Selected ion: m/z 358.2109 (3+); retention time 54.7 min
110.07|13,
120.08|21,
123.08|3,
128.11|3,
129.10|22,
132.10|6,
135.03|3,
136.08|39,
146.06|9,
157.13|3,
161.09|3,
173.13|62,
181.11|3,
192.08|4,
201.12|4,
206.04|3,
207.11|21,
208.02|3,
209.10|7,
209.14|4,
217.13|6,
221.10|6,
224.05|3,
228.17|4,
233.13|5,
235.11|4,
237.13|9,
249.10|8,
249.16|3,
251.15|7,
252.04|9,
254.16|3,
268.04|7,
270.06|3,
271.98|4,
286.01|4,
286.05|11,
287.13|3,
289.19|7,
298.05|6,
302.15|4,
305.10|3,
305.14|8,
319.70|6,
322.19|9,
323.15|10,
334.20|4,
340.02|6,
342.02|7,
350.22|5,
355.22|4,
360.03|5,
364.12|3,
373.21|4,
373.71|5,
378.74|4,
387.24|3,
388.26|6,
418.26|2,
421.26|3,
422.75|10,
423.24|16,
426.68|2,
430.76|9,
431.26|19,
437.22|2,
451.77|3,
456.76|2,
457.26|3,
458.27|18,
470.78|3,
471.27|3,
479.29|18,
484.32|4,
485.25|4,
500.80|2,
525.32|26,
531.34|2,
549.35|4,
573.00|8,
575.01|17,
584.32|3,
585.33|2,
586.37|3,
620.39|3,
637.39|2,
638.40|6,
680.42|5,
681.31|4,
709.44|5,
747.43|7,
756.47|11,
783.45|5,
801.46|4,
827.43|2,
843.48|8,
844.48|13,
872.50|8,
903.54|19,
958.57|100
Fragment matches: y2 161.09, y3 289.19, y4 388.26, y5 525.32, y6 638.40, y6++ 319.70, y7 709.44, y7++ 355.22, y8 872.50, b2 201.12, a2 173.13, int(ALH) 322.19, int(LHV) 350.22, int(ALHV) 421.26, int(YALH) 485.25, imm(H) 110.07, imm(Y) 136.08
Candidates:
#1 SLYALHVKAA, 0.99
Mods: none; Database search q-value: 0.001; From protein: Vitamin K epoxide reductase complex subunit 1 (VKORC1, Q9BQB6); Organism: Homo sapiens; Measured neutral mass: 1071.611 Da; Order not shown by the fragments: S1-L2

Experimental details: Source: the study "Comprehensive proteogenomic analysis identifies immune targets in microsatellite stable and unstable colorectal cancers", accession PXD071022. The specimen is from Homo sapiens. The sample: material: primary tumor tissue (colon); clinical group: colorectal adenocarcinoma; extract: HLA class I peptides (W6/32 immunoprecipitation). Protease digestion: not performed. Data were collected on Orbitrap Ascend.